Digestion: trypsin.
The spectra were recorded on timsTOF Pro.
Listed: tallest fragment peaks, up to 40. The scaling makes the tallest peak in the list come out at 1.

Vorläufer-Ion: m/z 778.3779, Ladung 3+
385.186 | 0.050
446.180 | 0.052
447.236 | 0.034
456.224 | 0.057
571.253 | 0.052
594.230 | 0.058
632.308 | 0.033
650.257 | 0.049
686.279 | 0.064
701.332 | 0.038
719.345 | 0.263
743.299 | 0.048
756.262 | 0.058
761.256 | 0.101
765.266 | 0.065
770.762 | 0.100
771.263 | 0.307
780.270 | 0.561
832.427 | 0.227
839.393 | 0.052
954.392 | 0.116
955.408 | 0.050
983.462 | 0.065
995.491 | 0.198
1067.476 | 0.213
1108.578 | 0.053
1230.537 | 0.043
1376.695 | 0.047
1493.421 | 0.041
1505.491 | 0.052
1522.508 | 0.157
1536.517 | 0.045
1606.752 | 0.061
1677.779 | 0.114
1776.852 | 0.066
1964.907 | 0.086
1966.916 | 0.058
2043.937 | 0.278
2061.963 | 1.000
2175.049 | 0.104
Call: ASLPGMVADDGPNLYISNAYHK
ID confidence: 99%
Modified residues: none | Calculated monoisotopic mass: 2332.1158 Da | Share of listed intensity explained: 55% | Bond coverage: 13 of 21 | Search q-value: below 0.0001
Identified fragments: int(PGMV) (385.19) | y3 (447.24) | int(PGMVA) (456.22) | int(PGMVAD) (571.25) | y5 (632.31) | y6-H2O (701.33) | y6 (719.35) | y7 (832.43) | y15++ (839.39) | y8 (995.49) | y9 (1108.58) | y12 (1376.70) | y14 (1606.75) | y15 (1677.78) | y16 (1776.85) | y18 (1964.91) | y19-H2O (2043.94) | y19 (2061.96) | y20 (2175.05)